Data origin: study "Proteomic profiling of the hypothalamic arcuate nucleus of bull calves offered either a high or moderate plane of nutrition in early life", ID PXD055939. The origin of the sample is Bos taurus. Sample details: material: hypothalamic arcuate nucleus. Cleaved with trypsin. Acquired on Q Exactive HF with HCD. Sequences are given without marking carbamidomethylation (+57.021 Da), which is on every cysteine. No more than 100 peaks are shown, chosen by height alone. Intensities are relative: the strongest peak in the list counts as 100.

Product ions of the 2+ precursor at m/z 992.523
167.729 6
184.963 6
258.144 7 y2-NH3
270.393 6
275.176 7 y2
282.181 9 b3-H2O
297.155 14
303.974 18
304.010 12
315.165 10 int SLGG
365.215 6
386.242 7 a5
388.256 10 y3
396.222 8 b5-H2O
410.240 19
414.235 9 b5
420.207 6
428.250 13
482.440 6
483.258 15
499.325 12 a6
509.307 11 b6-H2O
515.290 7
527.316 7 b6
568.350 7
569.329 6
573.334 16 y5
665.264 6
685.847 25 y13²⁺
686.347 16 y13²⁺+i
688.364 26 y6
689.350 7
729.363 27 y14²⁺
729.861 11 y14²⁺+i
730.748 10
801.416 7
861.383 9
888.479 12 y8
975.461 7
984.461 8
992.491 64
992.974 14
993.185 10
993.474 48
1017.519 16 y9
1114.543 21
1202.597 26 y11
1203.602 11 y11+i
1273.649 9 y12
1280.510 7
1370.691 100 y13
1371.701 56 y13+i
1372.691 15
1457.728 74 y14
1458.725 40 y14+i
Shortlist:
- VSLGGISPAGQETVDANLQK (near certain, 99%)
Calculated mass: 1983.0273 Da